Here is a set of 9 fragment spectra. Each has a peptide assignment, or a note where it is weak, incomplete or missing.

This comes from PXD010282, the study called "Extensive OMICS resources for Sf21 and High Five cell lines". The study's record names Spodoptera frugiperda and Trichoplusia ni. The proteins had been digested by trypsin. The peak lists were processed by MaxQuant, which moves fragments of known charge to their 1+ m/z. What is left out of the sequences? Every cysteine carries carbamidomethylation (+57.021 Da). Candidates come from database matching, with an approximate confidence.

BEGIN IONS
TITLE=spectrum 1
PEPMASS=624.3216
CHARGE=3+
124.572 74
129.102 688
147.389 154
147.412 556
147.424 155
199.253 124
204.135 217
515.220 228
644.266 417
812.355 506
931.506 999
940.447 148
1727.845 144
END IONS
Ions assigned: y9 at 931.506, y1-H2O at 129.102, b7 at 812.355, b5 at 644.266, b4 at 515.220, y2 at 204.135, b8 at 940.447
Peptide: RDQDEPAKPTTLTVN(deam)GK, 0.90

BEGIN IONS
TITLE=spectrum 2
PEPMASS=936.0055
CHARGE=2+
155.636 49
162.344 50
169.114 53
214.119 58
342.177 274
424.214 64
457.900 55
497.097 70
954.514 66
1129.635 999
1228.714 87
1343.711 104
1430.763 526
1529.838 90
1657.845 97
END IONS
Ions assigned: y10 at 1129.635, y13 at 1430.763, b3 at 342.177, y12 at 1343.711, y14 at 1529.838, y11 at 1228.714, b4-NH3 at 424.214, b2 at 214.119
Peptide: NVQVSDVPAW(diox)ALGTLLR, 0.35

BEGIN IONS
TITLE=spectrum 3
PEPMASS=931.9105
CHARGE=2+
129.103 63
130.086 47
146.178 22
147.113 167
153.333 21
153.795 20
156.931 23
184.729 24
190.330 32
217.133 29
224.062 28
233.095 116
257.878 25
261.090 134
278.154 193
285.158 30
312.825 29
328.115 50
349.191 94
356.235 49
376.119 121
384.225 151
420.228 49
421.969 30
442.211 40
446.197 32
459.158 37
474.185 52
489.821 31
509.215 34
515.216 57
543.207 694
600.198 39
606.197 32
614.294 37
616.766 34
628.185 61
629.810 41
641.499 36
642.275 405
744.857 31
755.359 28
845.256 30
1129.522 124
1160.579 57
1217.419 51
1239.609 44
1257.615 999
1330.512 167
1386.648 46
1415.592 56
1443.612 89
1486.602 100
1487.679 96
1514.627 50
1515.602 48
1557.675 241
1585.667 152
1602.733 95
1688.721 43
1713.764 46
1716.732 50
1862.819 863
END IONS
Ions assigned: y11 at 1257.615, precursor at 1862.819, a14 at 1557.675, y2 at 278.154, y1 at 147.113, b11 at 1330.512, b14 at 1585.667, b2 at 261.090, b3 at 376.119, a2 at 233.095, y13 at 1487.679, y14 at 1602.733, y3 at 349.191, b12 at 1443.612, y1-H2O at 129.103, y10 at 1160.579, a12 at 1415.592, b10 at 1217.419, b15 at 1716.732, b13 at 1514.627, y4 at 420.228, y1-NH3 at 130.086, y12 at 1386.648, y15-H2O at 1713.764, y11-H2O at 1239.609, a15 at 1688.721, b4-H2O at 459.158, b5 at 606.197
Peptide: MEDTEPFSEELLAAMK with a sodium ion in place of a proton (+21.982 Da) (unlocalised), 0.90

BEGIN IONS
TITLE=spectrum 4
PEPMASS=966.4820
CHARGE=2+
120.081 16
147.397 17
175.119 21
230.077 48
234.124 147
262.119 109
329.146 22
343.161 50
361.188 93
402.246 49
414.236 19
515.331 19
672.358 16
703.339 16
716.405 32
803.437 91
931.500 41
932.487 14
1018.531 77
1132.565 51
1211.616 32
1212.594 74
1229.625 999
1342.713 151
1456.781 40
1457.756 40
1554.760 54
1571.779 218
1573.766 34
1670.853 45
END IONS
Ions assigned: y11 at 1229.625, y14 at 1571.779, y12 at 1342.713, a2 at 234.124, b2 at 262.119, b3 at 361.188, y7 at 803.437, y9 at 1018.531, y11-NH3 at 1212.594, y14-NH3 at 1554.760, y10 at 1132.565, internal NN(deam)L at 343.161, y3 at 402.246, internal NN(deam) at 230.077, y15 at 1670.853, y8 at 931.500, y6 at 716.405, y11-H2O at 1211.616, internal VNN(deam) at 329.146, y1 at 175.119, y4 at 515.331, Imm-F at 120.081, b6 at 703.339
Peptide: NFVNN(deam)LPNSQSSNINLR, 0.75; NFVN(deam)NLPNSQSSNINLR, 0.20
Same sequence; the site is what is uncertain.

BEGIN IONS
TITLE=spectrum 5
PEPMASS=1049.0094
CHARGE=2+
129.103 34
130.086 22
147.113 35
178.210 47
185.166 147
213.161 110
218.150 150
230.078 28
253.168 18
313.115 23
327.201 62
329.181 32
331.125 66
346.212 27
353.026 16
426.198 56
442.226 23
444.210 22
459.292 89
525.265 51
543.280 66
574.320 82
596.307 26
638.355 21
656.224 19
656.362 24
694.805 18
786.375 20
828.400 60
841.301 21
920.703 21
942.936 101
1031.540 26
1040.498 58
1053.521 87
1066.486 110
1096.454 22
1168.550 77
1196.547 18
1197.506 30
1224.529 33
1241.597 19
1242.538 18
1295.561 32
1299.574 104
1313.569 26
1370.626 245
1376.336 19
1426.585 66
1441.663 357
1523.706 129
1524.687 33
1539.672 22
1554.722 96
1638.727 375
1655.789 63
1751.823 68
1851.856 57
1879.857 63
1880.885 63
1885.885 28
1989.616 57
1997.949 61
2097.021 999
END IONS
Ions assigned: precursor at 2097.021, b16 at 1638.727, y14 at 1441.663, y13 at 1370.626, y2 at 218.150, a2 at 185.166, b15 at 1523.706, b10 at 1066.486, b2 at 213.161, y12 at 1299.574, y18(2+) at 942.936, y4 at 459.292, y5 at 574.320, y11 at 1168.550, b17 at 1751.823, b5 at 543.280, internal NDT at 331.125, b18 at 1879.857, y16 at 1655.789, b3 at 327.201, y19 at 1997.949, y16(2+) at 828.400, precursor-NH3(2+) at 1040.498, b5-H2O at 525.265, y1 at 147.113, y1-H2O at 129.103, y3-NH3 at 329.181, internal ND at 230.078, y3 at 346.212, y10 at 1031.540, b6 at 656.362, b4 at 442.226, internal NDT-H2O at 313.115, internal INDT at 444.210, y1-NH3 at 130.086, b6-H2O at 638.355
Peptide: VINDTLAAMDSAALDDLQAK, carrying a sodium ion in place of a proton (+21.982 Da) at an undetermined site, 0.90

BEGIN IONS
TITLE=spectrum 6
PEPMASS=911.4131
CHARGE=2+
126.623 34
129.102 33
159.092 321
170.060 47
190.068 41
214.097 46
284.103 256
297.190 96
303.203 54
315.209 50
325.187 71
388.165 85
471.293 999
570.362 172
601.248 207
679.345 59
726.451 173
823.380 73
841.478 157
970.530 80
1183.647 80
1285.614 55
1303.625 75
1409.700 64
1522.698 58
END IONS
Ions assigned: y5 at 471.293, Imm-W at 159.092, b2-NH3 at 284.103, y8 at 726.451, y6 at 570.362, y9 at 841.478, b3 at 388.165, y10 at 970.530, y13 at 1303.625, internal VPAG at 325.187, y13-H2O at 1285.614, y3 at 303.203, y1-H2O at 129.102
Peptide: WNSMSDMEN(deam)GVVPAGVK, 0.99

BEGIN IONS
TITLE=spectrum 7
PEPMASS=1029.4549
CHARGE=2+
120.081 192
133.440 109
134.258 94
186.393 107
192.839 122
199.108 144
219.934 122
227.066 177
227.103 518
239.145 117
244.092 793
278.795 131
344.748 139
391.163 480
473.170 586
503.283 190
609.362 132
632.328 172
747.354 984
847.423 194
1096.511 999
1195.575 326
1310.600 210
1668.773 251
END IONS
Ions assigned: y9 at 1096.511, y6 at 747.354, b2 at 244.092, internal PEMD at 473.170, internal PE at 227.103, b3 at 391.163, y10 at 1195.575, y11 at 1310.600, Imm-F at 120.081, y4 at 503.283, b2-NH3 at 227.066, y5 at 632.328, internal PE-CO at 199.108
Peptide: QDFPEMDVSYVN(deam)ENEIK, 0.98

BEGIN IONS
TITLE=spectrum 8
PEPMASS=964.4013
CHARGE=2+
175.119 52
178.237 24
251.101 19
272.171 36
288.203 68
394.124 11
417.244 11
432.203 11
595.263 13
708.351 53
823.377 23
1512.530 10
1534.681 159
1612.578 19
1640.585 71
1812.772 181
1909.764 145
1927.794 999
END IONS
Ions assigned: precursor at 1927.794, y14 at 1812.772, y12 at 1534.681, b13 at 1640.585, y2 at 288.203, y1 at 175.119, a2 at 251.101, b3 at 394.124, y3 at 417.244
Peptide: DYDFEQANTEFEELR, carrying a sodium ion in place of a proton (+21.982 Da) at an undetermined site, 0.40

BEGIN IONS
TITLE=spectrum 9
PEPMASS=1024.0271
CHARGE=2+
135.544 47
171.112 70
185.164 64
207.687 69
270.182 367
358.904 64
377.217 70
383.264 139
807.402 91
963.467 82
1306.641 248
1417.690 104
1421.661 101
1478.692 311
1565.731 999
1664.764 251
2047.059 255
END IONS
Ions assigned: y15 at 1565.731, b3 at 270.182, y14 at 1478.692, precursor at 2047.059, y16 at 1664.764, y12 at 1306.641, b4 at 383.264, y13 at 1421.661, y7 at 807.402, y3 at 377.217, b2 at 171.112
Peptide: VAVLVSGN(deam)GSNLQALMDTTR, 0.90